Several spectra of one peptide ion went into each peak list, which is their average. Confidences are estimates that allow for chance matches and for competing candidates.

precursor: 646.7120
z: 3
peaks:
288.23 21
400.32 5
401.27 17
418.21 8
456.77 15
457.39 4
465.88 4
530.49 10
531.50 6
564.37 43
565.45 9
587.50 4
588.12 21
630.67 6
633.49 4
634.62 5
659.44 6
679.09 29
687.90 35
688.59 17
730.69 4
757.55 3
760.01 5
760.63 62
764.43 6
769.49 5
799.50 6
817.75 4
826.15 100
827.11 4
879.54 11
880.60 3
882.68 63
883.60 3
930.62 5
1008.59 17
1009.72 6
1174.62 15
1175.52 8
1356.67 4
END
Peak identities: y2 (288.23), y3 (401.27), b1 (418.21), b7++ (530.49), y4 (564.37), y4 isotope (565.45), b8++ (588.12), y5-H2O (633.49), b3 (659.44), b10-H2O++ (679.09), b10++ (687.90), b11-H2O++ or y13++ (760.63), y6 (764.43), b11++ (769.49), b5-H2O (799.50), b12++ (826.15), y7 (879.54), y7 isotope (880.60), b13++ (882.68), b6 (930.62), y8 (1008.59), y8 isotope (1009.72), b8 (1174.62), b8 isotope (1175.52)
Peptide call: [iTRAQ8plex]-IIQASLEDISYLLR - secure, 99%
Modifications: an iTRAQ 8-plex tag on the N-terminus; Theoretical neutral mass: 1937.1140 Da; Matched intensity: 84%; Bond coverage: 9 of 13; Species: Arabidopsis thaliana

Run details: The specimen is from Arabidopsis thaliana. Fragmentation was carried out by CID. Fragment masses are of low resolution, good to about 0.5 m/z.